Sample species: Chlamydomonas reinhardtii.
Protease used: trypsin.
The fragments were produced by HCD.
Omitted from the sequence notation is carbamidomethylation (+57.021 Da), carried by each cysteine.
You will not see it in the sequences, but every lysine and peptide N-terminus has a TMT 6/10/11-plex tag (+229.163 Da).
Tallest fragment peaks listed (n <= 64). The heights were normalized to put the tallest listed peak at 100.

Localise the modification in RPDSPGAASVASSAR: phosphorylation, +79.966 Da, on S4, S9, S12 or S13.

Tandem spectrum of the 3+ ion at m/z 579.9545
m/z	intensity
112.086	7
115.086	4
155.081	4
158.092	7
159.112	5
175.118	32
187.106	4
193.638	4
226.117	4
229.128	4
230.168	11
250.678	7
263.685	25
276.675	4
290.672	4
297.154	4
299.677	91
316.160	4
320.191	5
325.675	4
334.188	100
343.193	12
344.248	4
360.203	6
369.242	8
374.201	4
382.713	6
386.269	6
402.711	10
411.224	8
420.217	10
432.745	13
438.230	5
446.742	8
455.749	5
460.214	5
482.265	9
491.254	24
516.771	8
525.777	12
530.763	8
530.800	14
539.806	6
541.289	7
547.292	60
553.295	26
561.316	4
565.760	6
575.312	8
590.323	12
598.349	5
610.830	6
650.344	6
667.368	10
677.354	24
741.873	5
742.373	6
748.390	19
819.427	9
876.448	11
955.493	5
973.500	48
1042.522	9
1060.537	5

Supporting ion data: y7 at 677.354, y8 at 748.390 and y11 at 973.500. Fit: S4, not S9. y5 at 491.254, y7 at 677.354 and y11 at 973.500 can be explained by S4 but not by S12. The signal assigned to y5 at 491.254, y7 at 677.354 and y11 at 973.500 is compatible with S4 and not with S13. The modified site is S4, giving RPDS[+79.9663]PGAASVASSAR.

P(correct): 99%
Ions assigned: y1 at 175.118 | y4 at 420.217 | y5 at 491.254 | y6 at 590.323 | y7 at 677.354 | y8 at 748.390 | y9 at 819.427 | y10 at 876.448 | y11 at 973.500 | b1 at 386.269 | b1²⁺ at 193.638 | b3 at 598.349 | b3²⁺ at 299.677 | b6²⁺ at 460.214 | y1-NH3 at 158.092 | y2-NH3 at 229.128 | y3-NH3 at 316.160 | y11-H2O at 955.493 | y12-H3PO4 at 1042.522 | b3-H2O²⁺ at 290.672 | b4-H3PO4 at 667.368 | b4-H3PO4²⁺ at 334.188 | b5-H3PO4²⁺ at 382.713 | b6-H3PO4²⁺ at 411.224 | b7-H3PO4²⁺ at 446.742 | b8-H3PO4²⁺ at 482.265 | b9-H3PO4²⁺ at 525.777 | b9-H2O²⁺ at 565.760 | b10-H3PO4²⁺ at 575.312 | b11-H3PO4²⁺ at 610.830 | precursor-H3PO4³⁺ at 547.292 | internal PG at 155.081 | internal SV-CO at 159.112 | internal SV at 187.106 | internal PGA at 226.117 | internal PGAA at 297.154 | Imm-R-NH3 at 112.086 | whole tag at 230.168